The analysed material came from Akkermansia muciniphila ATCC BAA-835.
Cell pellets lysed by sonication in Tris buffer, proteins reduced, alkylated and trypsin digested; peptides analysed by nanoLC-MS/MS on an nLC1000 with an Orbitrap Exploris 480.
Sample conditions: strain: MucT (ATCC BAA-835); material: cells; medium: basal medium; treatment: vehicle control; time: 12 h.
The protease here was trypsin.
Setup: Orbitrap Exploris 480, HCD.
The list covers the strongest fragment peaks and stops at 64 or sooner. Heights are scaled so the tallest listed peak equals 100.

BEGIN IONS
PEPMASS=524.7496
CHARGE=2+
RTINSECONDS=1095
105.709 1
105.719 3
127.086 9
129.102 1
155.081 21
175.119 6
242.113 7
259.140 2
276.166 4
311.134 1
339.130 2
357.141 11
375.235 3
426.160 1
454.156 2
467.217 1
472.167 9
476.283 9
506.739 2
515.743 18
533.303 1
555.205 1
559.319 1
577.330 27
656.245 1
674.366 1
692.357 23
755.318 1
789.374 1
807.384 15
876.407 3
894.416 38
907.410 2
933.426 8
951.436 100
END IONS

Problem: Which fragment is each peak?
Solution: 175.119 -> y1 +R, 276.166 -> y2 +T, 375.235 -> y3 +V, 476.283 -> y4 +T, 577.330 -> y5 +T, 692.357 -> y6 +D, 807.384 -> y7 +D, 894.416 -> y8 +S, 951.436 -> y9 +G, 155.081 -> b2 +PG, 242.113 -> b3 +S, 357.141 -> b4 +D, 472.167 -> b5 +D, 259.140 -> y2-NH3, 559.319 -> y5-H2O, 789.374 -> y7-H2O, 876.407 -> y8-H2O, 933.426 -> y9-H2O, 467.217 -> y9-H2O^2, 339.130 -> b4-H2O, 454.156 -> b5-H2O, 555.205 -> b6-H2O, 656.245 -> b7-H2O, 755.318 -> b8-H2O, 127.086 -> a2, 515.743 -> precursor-H2O^2

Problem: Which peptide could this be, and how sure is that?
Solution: PGSDDTTVTR
Match probability: 99%

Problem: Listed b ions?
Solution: b2, b3, b4 and b5.

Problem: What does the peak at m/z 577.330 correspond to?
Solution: mz=577.330; ion=y5; description=the last 5 residues (TTVTR), charge 1+

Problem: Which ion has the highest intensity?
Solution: You are looking at y9 at m/z 951.436, which corresponds to the last 9 residues (GSDDTTVTR), charge 1+.

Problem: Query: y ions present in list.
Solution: y1, y2, y3, y4, y5, y6, y7, y8 and y9.